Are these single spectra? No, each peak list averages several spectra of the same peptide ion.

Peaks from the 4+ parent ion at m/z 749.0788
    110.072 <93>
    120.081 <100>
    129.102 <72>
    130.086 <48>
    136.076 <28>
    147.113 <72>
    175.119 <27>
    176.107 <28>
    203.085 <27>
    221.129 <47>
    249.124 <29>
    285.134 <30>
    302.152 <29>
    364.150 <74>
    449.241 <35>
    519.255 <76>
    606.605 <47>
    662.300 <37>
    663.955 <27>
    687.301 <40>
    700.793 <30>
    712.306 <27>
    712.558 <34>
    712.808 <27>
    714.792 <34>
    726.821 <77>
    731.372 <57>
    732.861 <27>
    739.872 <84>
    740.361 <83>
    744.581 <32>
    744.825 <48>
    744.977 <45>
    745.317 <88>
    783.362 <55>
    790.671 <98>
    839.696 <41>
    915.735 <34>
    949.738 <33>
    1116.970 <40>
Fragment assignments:
| m/z | ion |
|---|---|
| 147.113 | y1 +K |
| 519.255 | y9++ |
| 662.300 | y12++ +GND |
| 726.821 | y13++ +E |
| 783.362 | y14++ +I |
| 606.605 | y16+++ +DH |
| 663.955 | y18+++ +GD |
| 1116.970 | y21++ +GAD |
| 744.977 | y21+++ |
| 790.671 | y22+++ +H |
| 839.696 | y23+++ +F |
| 915.735 | y25+++ +DI |
| 712.306 | y26++++ +T |
| 249.124 | b2 +FT |
| 364.150 | b3 +D |
| 714.792 | b13++ |
| 949.738 | b26+++ |
| 129.102 | y1-H2O |
| 130.086 | y1-NH3 |
| 221.129 | a2 |
| 744.581 | precursor-H2O++++ |
| 744.825 | precursor-NH3++++ |
| 285.134 | int FH |
| 110.072 | imm. H |
| 120.081 | imm. F |
| 136.076 | imm. Y |
| 712.558 | y26++++ iso1 |
| 712.808 | y26++++ iso2 |
| 745.317 | y21+++ iso1 |
Interpretation: FTDIFHGADGDDHIEGNDGNDRLYGDK 90%
PTMs: none
Elemental formula: C127H181N37O48
Intensity explained: 76%

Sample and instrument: Sample organism: Escherichia coli. Fragmentation was carried out by HCD.